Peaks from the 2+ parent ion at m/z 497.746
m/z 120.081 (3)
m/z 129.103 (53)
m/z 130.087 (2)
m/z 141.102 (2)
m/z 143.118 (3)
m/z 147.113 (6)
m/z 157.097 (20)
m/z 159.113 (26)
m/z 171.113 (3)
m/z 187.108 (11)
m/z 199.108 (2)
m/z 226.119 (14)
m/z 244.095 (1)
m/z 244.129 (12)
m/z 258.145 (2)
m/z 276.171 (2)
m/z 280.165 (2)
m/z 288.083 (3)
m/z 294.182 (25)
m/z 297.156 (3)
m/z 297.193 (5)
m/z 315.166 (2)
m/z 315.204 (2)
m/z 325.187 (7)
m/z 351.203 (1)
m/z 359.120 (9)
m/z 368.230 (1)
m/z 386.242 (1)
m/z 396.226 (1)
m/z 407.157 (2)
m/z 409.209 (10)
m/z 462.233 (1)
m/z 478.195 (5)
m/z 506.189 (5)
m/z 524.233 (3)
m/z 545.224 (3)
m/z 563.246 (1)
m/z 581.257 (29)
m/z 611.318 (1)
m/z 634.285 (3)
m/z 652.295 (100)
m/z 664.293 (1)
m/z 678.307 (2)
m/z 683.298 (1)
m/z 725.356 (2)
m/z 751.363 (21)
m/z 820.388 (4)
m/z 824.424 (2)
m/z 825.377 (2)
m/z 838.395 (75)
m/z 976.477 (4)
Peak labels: 147.113 = y1 +K, 294.182 = y2 +F, 409.209 = y3 +D, 524.233 = y4 +D, 581.257 = y5 +G, 652.295 = y6 +A, 751.363 = y7 +V, 838.395 = y8 +S, 157.097 = b2 +GV, 244.129 = b3 +S, 130.087 = y1-NH3, 276.171 = y2-H2O, 563.246 = y5-H2O, 634.285 = y6-H2O, 820.388 = y8-H2O, 226.119 = b3-H2O, 325.187 = b4-H2O, 396.226 = b5-H2O, 683.298 = b8-H2O, 129.103 = a2, 143.118 = internal-VA-CO, 159.113 = internal-VS-CO, 171.113 = internal-VA, 187.108 = internal-VS, 244.095 = internal-AGD, 258.145 = internal-SVA, 288.083 = internal-GDD, 315.166 = internal-SVAG, 359.120 = internal-AGDD, 120.081 = imm F
Sequence: GVSVAGDDFK
Match confidence: very high
Mods: none; Share of listed intensity explained: 90%; Protein match: Inositol-3-phosphate synthase (LOC113499177, A0A7E5W4A1); Protein positions: 297-306; Species: Trichoplusia ni; Residues the ladder does not order: G1-V2

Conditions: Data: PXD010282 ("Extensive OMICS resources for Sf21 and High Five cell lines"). Species in the dataset: Spodoptera frugiperda and Trichoplusia ni. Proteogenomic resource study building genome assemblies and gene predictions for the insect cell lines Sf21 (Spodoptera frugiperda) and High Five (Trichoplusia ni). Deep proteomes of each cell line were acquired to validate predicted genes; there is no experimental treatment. Sample conditions: strain: High Five; material: cells; extract: tryptic peptides, high pH reversed-phase prefractionated; method: MaxQuant Andromeda peak list, HCD FTMS. The protein sample was treated with trypsin for digestion. Note that fragments of known charge are reported as if singly charged.